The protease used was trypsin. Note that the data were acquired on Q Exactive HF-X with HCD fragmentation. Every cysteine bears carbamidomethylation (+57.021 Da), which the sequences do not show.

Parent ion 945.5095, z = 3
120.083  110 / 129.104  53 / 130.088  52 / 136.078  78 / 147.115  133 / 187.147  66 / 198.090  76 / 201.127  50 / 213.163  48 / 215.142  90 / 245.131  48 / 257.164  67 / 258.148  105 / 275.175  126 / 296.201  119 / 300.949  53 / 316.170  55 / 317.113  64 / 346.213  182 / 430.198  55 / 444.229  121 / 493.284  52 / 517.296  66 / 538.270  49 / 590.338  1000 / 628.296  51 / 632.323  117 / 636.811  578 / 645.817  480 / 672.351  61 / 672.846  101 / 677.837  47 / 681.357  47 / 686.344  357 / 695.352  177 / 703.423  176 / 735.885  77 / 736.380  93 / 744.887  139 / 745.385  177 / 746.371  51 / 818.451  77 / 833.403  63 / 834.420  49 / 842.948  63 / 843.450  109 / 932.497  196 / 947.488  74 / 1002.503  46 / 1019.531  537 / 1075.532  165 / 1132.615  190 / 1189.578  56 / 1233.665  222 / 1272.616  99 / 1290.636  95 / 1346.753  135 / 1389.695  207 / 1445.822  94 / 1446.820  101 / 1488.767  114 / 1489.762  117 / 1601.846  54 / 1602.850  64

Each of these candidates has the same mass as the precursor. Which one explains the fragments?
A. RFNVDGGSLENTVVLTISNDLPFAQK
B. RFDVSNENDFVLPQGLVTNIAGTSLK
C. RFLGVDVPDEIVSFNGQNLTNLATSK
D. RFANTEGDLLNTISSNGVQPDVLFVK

A, sequence RFNVDGGSLENTVVLTISNDLPFAQK. Series b and y, matched ions: 26 for A, 1 for B, 1 for C and 2 for D.

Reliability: 0.99
Annotated peaks: 120.083: F immonium | 129.104: y1-H2O | 130.088: y1-NH3 | 147.115: y1 | 187.147: int. LT-CO | 201.127: int. SL | 213.163: int. VL | 215.142: int. LT | 245.131: int. PF | 257.164: y2-H2O | 258.148: y2-NH3 | 275.175: y2 | 316.170: int. PFA | 317.113: int. SND | 346.213: y3 | 430.198: int. ISND | 444.229: int. PFAQ | 493.284: y4 | 517.296: b4 | 538.270: b10 2+ | 590.338: y5 | 632.323: b5 | 636.811: b12-H2O 2+ | 645.817: b12 2+ | 686.344: b13-H2O 2+ | 695.352: b13 2+ | 703.423: y6 | 735.885: b14-H2O 2+ | 736.380: b14-NH3 2+ | 744.887: b14 2+ | 745.385: b14 2+ isotope | 746.371: b7 | 818.451: y7 | 833.403: b8 | 842.948: b16-H2O 2+ | 843.450: b16-H2O 2+ isotope | 932.497: y8 | 1002.503: y9-NH3 | 1019.531: y9 | 1075.532: b10 | 1132.615: y10 | 1189.578: b11 | 1233.665: y11 | 1272.616: b12-H2O | 1290.636: b12 | 1346.753: y12 | 1389.695: b13 | 1445.822: y13 | 1446.820: y13 isotope | 1488.767: b14 | 1489.762: b14 isotope | 1601.846: b15 | 1602.850: b15 isotope